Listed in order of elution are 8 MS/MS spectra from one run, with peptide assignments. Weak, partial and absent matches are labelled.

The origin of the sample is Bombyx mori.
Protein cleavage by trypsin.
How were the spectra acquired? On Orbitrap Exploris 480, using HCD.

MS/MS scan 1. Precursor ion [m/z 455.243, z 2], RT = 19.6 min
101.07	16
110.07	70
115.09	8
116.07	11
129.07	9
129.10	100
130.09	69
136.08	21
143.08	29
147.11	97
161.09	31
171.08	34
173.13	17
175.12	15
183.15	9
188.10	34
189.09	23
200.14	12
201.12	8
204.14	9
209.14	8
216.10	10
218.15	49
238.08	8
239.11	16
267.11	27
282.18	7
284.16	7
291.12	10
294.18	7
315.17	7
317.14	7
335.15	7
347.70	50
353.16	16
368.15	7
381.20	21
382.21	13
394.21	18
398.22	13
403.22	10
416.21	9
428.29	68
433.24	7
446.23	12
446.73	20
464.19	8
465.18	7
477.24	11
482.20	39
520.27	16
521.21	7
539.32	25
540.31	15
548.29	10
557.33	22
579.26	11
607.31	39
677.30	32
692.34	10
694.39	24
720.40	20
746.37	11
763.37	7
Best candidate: NTHEPLAK [secure, 99%]
Bond coverage: 7 of 7 | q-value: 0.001 | Protein match: Serine protease nudel (692672, A0A8R2C6P3) | Position in protein: 1989-1996
Peak labels:
y1: 147.11
y2: 218.15
y4: 428.29
y5: 557.33
y6: 694.39
y6²⁺: 347.70
y7²⁺: 398.22
b2: 216.10
b3: 353.16
b4: 482.20
b5: 579.26
b6: 692.34
b7: 763.37
y1-H2O: 129.10
y1-NH3: 130.09
y2-H2O: 200.14
y2-NH3: 201.12
y5-H2O: 539.32
y5-NH3: 540.31
b3-H2O: 335.15
b4-H2O: 464.19
a2: 188.10
precursor-NH3²⁺: 446.73
int(TH): 239.11
int(HE): 267.11
int(PLA): 282.18
int(HEPL): 477.24
imm H: 110.07

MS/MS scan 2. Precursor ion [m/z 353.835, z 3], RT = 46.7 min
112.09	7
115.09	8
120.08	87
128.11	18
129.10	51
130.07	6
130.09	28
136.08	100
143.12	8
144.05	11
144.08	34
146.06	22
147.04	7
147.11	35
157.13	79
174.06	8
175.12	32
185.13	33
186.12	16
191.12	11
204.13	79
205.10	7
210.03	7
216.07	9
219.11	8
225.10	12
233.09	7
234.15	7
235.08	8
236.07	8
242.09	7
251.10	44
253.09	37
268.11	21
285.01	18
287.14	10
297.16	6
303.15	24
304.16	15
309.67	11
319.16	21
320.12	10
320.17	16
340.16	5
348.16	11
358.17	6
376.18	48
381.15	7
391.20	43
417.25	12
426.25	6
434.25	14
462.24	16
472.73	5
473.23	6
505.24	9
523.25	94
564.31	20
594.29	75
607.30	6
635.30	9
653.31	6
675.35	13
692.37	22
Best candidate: DYYRPW(+31.99)K [favoured, 75%]
Peak labels:
y1: 147.11
y3: 462.24
y4²⁺: 309.67
y5²⁺: 391.20
y6²⁺: 472.73
y1-H2O: 129.10
y1-NH3: 130.09
a2: 251.10
int(YRPW(+31.99)): 635.30
imm R-NH3: 112.09
imm Y: 136.08
y6²⁺ iso1: 473.23

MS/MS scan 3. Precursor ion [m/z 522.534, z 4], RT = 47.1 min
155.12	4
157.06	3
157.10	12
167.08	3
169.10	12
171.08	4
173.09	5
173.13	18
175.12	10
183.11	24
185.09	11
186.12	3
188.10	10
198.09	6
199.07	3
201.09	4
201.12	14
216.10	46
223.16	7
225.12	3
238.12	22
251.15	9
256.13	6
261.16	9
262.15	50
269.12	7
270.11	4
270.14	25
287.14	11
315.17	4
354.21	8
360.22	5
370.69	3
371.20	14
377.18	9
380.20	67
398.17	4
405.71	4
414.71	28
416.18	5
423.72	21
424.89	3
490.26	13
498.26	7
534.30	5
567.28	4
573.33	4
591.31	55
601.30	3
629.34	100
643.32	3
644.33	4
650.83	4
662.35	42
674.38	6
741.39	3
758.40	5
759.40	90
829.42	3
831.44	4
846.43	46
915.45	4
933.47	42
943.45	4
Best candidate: HLYEEK(+57.02)KSEVITNVVNK [outside chance, 15%]; HLYEEKK(+57.02)SEVITNVVNK [outside chance, 15%]
Peak labels (best match):
y2: 261.16
y3: 360.22
y5: 573.33
y6: 674.38
b2: 251.15
b9²⁺: 601.30
b10²⁺: 650.83
a2: 223.16

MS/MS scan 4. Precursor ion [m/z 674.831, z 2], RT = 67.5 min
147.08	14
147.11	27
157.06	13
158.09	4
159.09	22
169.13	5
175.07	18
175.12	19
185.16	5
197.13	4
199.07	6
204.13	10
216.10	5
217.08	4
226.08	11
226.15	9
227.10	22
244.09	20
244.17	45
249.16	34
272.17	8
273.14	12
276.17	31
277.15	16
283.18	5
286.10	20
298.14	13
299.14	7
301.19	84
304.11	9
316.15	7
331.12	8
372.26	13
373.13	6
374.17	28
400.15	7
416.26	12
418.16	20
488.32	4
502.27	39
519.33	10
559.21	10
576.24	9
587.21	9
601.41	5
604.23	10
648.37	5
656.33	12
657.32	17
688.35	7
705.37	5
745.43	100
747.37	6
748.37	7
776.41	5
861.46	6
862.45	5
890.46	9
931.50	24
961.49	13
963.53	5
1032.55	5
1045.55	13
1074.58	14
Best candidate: SSENWPEFKPK [secure, 99%]
Bond coverage: 9 of 10 | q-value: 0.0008 | Protein match: glutathione transferase (GST sigma, Q5CCJ4) | Position in protein: 35-45
Peak labels:
y1: 147.11
y2: 244.17
y3: 372.26
y4: 519.33
y5: 648.37
y6: 745.43
y7: 931.50
y8: 1045.55
b2: 175.07
b3: 304.11
b4: 418.16
b5: 604.23
y2-H2O: 226.15
b2-H2O: 157.06
b3-H2O: 286.10
b4-H2O: 400.15
b5-NH3: 587.21
a2: 147.08
a5: 576.24
int(SEN): 331.12
int(PEFK): 502.27
imm W: 159.09

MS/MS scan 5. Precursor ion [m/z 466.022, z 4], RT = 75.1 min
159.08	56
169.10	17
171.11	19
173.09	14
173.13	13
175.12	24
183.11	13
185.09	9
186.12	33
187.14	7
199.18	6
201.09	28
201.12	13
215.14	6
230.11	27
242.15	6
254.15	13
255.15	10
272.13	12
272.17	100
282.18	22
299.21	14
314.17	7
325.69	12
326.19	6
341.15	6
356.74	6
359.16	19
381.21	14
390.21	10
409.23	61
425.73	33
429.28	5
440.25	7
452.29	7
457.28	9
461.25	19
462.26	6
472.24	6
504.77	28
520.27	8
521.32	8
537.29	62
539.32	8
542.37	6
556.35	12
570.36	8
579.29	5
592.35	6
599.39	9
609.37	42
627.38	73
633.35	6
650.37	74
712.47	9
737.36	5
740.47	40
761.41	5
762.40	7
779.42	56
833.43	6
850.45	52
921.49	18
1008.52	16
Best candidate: AVLK(+57.02)SAILSAAELQHPR [uncertain, 60%]; (+57.02)-AVLKSAILSAAELQHPR [outside chance, 10%]
Peak labels (best match):
y1: 175.12
y2: 272.17
y3: 409.23
y4: 537.29
y5: 650.37
y5²⁺: 325.69
y6: 779.42
y6²⁺: 390.21
y7: 850.45
y7²⁺: 425.73
y8: 921.49
y8²⁺: 461.25
y9: 1008.52
y9²⁺: 504.77
b2: 171.11
b5: 556.35
b6: 627.38
b7: 740.47
y2-NH3: 255.15
y4-NH3: 520.27
y5-NH3: 633.35
y6-H2O: 761.41
y6-H2O²⁺: 381.21
y7-NH3: 833.43
b4-NH3: 452.29
b5-NH3: 539.32
b6-H2O: 609.37
a6: 599.39
a7: 712.47
int(SA): 159.08
int(AE-CO): 173.09
int(LS-CO): 173.13
int(LS-H2O): 183.11
int(AE): 201.09
int(LS): 201.12
int(SAA): 230.11
int(LQ): 242.15
int(AAE): 272.13
int(LK(+57.02)): 299.21
int(AEL): 314.17
int(SAAE): 359.16
int(LK(+57.02)SA): 457.28

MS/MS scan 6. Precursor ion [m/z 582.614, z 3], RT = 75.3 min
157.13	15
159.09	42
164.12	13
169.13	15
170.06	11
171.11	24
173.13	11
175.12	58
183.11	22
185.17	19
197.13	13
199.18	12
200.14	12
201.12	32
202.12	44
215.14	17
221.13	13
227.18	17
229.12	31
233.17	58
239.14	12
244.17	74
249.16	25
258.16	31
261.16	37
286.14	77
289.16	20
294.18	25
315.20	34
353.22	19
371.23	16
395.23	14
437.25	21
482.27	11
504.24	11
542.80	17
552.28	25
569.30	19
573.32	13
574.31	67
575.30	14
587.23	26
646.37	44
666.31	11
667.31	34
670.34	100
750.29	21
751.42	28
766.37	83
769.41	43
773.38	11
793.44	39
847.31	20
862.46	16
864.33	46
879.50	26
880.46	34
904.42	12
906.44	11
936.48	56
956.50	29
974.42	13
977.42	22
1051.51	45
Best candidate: (+42.01)-KDGDEYNLVTSSTFK [probable, 85%]
Bond coverage: 11 of 14 | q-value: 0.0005
Peak labels:
y2: 294.18
y3: 395.23
y4: 482.27
y5: 569.30
y6: 670.34
y7: 769.41
b1: 171.11
b2: 286.14
b5: 587.23
b6: 750.29
b7: 864.33
b8: 977.42
b7-NH3: 847.31
b12-H2O²⁺: 667.31

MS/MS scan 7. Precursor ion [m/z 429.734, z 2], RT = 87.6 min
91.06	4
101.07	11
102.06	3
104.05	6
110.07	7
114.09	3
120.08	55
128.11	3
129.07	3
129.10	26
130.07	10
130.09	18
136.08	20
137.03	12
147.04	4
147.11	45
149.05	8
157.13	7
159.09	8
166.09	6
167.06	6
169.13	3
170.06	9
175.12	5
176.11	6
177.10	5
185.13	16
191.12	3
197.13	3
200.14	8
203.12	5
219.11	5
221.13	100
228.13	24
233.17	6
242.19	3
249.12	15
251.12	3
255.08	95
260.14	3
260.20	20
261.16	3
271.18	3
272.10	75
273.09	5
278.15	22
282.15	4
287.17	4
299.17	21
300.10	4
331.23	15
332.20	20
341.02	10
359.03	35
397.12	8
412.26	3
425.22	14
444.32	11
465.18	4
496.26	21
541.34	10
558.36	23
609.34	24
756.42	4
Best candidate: TFIAFMK picked at isotope +1 [secure, 99%]
Bond coverage: 6 of 6 | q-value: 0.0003
Peak labels:
y1: 147.11
y2: 278.15
y3: 425.22
y4: 496.26
y5: 609.34
y6: 756.42
b2: 249.12
y1-H2O: 129.10
y1-NH3: 130.09
y2-H2O: 260.14
a2: 221.13
int(FIA): 332.20
imm M: 104.05
imm F: 120.08

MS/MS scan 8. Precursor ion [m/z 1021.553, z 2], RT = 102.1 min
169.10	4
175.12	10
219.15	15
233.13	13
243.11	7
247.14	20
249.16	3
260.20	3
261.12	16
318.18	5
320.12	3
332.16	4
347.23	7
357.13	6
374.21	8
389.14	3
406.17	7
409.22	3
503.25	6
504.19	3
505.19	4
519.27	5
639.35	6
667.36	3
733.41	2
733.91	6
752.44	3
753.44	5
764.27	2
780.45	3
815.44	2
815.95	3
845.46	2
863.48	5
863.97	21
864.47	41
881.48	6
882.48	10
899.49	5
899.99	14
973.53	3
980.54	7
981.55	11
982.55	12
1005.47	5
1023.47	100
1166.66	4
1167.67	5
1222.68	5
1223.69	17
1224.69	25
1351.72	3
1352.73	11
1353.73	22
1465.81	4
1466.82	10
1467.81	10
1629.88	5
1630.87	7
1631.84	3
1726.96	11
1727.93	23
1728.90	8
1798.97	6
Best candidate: VFAPYLEGK(+57.02)VEISTYLR [uncertain, 40%]
Peak labels:
y1: 175.12
y5: 639.35
y6: 752.44
y7: 881.48
y8: 980.54
y10: 1222.68
y11: 1351.72
b2: 247.14
b3: 318.18
y11-H2O²⁺: 667.36
a2: 219.15